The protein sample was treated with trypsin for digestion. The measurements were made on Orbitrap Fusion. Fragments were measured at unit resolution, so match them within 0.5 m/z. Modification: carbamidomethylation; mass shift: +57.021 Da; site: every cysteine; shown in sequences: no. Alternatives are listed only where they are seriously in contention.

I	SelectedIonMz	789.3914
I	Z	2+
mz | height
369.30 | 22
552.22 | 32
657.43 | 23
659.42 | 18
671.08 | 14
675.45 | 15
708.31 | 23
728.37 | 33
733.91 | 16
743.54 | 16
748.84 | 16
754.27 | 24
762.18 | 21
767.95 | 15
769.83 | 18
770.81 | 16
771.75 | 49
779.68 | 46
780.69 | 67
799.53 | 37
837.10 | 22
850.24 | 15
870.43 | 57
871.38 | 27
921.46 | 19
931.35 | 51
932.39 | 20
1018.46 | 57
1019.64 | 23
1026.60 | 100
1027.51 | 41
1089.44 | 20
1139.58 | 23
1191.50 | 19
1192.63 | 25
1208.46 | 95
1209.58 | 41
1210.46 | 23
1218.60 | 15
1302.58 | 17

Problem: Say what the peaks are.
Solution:
369.30	y3
657.43	y6
728.37	y7
799.53	y8
870.43	y9
1026.60	y11
1139.58	y12
1302.58	y13
552.22	b5
708.31	b7
921.46	b10
1191.50	b13-H2O
1192.63	b13-NH3
780.69	parent-H2O++
871.38	y9 iso1
1027.51	y11 iso1

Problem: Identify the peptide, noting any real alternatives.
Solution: M[Oxidation]GAYLGVAAASSNPPR [0.99]